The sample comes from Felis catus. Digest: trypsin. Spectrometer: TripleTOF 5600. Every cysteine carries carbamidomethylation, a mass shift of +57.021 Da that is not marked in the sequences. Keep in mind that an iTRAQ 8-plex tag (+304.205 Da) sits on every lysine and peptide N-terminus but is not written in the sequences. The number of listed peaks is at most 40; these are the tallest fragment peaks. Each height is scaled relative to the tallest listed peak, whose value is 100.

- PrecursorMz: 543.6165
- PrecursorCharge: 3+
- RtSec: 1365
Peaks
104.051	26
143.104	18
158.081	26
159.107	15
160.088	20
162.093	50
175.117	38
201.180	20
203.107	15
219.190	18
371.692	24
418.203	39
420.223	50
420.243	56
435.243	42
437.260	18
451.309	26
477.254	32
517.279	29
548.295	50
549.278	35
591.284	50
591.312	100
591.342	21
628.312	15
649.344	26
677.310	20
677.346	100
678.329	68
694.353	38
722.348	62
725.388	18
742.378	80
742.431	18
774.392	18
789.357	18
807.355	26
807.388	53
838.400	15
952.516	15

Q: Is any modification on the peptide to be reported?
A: None to report.

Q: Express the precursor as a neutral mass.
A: Computed: 1627.828 Da. Method: (m/z − 1.00728) × 3.

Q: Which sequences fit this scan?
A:
* DQEPIPQNIDR, 99%

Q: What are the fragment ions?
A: y1 at 175.117, y4 at 517.279, y6 at 742.378, y6²⁺ at 371.692, y8 at 952.516, b1 at 420.243, b2 at 548.295, b3 at 677.346, b4 at 774.392, y5-NH3 at 628.312, a3 at 649.344

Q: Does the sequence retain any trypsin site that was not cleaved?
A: None.

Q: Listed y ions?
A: y1, y4, y6 and y8.

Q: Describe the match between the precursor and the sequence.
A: With a calculated m/z of 543.6230, the error comes to -12.0 ppm.

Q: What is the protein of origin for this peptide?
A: Microtubule actin crosslinking factor 1 (MACF1, A0ABI8AGN4), residues 7035 to 7045.